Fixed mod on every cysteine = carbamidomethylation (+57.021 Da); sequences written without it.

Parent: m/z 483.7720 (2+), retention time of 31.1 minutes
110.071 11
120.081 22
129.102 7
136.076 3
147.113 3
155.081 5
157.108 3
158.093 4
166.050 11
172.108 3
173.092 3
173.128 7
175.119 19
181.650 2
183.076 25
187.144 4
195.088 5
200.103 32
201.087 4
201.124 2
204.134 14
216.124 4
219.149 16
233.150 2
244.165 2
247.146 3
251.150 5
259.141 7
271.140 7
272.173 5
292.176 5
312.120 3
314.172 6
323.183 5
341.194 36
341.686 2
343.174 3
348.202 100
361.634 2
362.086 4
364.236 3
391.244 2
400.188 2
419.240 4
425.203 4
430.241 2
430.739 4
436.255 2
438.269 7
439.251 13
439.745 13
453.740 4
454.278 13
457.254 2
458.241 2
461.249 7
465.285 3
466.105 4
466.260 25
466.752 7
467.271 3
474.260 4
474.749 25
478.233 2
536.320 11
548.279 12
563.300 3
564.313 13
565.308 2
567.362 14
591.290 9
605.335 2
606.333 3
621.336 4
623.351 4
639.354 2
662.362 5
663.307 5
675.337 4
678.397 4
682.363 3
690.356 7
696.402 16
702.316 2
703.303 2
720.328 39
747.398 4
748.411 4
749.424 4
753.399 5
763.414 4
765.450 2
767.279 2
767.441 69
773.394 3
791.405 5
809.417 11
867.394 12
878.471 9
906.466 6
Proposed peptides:
1. AQAELLHGK: firm
PTMs: none | Formula: C42H71N13O13 | Error: +0.0 ppm
Interpreted peaks:
  110.071 H immonium
  129.102 y1-H2O
  147.113 y1
  172.108 a2
  183.076 b2-NH3
  200.103 b2
  204.134 y2
  271.140 b3
  314.172 int(AEL)
  323.183 y3-H2O
  341.194 y3
  364.236 int(LLH)
  439.251 y8-H2O^2
  439.745 y8-NH3^2
  454.278 y4
  567.362 y5
  678.397 y6-H2O
  696.402 y6
  749.424 y7-H2O
  763.414 b7
  767.441 y7
  878.471 y8-NH3
Likely co-fragmented peptide: RGETFVTR, 2+, precursor 483.26. Ions: y1 175.119, b3 343.174, b5 591.290, y5 623.351, b6 690.356, b7 791.405, y7 809.417

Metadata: The material is from Mycobacterium tuberculosis H37Rv. The digestion used trypsin. The instrument used was Orbitrap Eclipse.